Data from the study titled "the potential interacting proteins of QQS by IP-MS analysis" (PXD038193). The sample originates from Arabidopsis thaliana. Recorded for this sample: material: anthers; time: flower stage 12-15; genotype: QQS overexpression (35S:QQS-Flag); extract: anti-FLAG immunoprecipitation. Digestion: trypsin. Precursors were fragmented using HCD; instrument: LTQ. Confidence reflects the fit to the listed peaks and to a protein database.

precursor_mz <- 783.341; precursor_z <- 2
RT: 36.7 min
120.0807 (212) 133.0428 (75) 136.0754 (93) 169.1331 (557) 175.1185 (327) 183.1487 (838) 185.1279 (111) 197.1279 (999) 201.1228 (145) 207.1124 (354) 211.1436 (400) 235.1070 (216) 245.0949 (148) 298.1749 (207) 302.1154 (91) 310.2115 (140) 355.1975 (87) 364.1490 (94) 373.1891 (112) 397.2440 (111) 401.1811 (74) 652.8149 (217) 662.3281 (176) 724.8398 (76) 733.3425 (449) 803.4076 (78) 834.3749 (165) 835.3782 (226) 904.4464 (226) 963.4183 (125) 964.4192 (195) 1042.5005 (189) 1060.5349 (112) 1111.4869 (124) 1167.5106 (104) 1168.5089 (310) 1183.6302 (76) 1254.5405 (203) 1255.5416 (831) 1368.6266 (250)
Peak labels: 1042.5005 -> y8, 235.1070 -> b2 +SF, 364.1490 -> b3 +E, 207.1124 -> a2, 120.0807 -> imm F, 133.0428 -> imm C(cam), 136.0754 -> imm Y
Rank 1: SFEC(cam)PVC(cam)TQYFK, 90%
Formula: C70H100N16O21S2
Monoisotopic mass: 1564.6690 Da
Share of listed intensity explained: 13%
Bonds covered: 3 of 11
Precursor neutral mass: 1564.667 Da
Order not fixed by the main ion series: S1-F2, P5-K12